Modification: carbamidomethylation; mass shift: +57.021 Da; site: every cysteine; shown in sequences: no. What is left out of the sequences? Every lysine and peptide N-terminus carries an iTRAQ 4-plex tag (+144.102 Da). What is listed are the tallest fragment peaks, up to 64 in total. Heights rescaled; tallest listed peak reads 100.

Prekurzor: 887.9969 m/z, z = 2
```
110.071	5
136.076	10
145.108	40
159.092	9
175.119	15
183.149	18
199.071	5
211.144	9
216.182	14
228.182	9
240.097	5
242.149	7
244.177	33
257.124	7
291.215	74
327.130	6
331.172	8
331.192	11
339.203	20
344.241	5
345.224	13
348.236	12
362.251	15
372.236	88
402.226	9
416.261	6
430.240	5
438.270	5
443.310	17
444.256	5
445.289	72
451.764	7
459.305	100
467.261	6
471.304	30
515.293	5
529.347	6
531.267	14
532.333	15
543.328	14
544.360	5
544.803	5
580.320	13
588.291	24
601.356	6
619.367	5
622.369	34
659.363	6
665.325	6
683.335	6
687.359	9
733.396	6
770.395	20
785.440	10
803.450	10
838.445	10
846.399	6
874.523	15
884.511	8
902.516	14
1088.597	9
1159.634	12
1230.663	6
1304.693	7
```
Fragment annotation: 291.215 = y1, 362.251 = y2, 459.305 = y3, 622.369 = y4, 838.445 = y6, 1304.693 = y10, 244.177 = b1, 372.236 = b2, 471.304 = b3, 345.224 = y2-NH3, 733.396 = y5-H2O, 216.182 = a1, 344.241 = a2, 443.310 = a3, 183.149 = internal PI-CO, 211.144 = internal PI, 242.149 = internal IQ, 257.124 = internal QQ, 339.203 = internal PIQ, 438.270 = internal QVPI, 467.261 = internal PIQQ, 683.335 = internal PIQQSE, 136.076 = immonium Y, 145.108 = whole tag
Sequences that fit:
1) VQVPIQQSEYPAK 99%
Modifications: only the fixed ones; Molecular formula: C75[13C]6H131N19[15N]2O23; Calculated monoisotopic mass: 1773.9869 Da; Mass error: -4.3 ppm; Matched intensity: 57%; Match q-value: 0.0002; From protein: Actin-like 11 (Actl11, Q9D5V1); Protein positions: 324-336; Precursor neutral mass: 1773.979 Da; Order not fixed by the main ion series: P4-Q7, S8-E9

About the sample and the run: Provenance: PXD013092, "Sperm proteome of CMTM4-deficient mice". The sample derives from Mus musculus. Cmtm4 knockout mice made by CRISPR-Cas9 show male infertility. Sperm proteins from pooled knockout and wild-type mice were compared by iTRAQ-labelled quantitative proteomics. Experimental condition: material: sperm; itraq mix: Cmtm4 knockout and wild type. The proteins were cleaved with trypsin. Mass spectrometer: Q Exactive.